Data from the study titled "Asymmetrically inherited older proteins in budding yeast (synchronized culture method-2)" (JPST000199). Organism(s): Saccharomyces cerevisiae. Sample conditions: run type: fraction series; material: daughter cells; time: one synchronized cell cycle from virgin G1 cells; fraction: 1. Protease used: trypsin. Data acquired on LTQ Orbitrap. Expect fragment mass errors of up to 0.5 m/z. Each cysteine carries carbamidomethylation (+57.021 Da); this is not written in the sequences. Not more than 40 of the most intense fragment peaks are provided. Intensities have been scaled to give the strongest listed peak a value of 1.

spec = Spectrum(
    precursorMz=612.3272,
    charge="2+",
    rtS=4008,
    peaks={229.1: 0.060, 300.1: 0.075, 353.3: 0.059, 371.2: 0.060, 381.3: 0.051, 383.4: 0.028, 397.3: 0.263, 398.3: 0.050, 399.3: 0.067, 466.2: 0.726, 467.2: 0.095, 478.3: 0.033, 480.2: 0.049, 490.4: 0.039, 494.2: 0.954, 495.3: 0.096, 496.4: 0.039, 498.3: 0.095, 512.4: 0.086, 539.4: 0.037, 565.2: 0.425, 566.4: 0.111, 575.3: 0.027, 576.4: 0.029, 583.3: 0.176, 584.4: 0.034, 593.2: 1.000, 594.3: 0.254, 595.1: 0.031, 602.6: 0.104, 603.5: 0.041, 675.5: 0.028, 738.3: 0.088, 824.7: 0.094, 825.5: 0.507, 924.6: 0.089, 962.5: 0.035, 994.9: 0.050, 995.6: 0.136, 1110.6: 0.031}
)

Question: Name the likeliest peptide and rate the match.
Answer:
1. IDAVSLEEVDK[Label:13C(6)] (99%)

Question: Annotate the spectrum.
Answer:
229.1 → b2
300.1 → b3
371.2 → a4
381.3 → b4-H2O
399.3 → b4
478.3 → y4-H2O
496.4 → y4
498.3 → y9(2+)
738.3 → y6
825.5 → y7
924.6 → y8
995.6 → y9
1110.6 → y10

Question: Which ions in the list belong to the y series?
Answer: y4, y6, y7, y8, y9 and y10.

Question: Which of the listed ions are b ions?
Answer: b2, b3 and b4.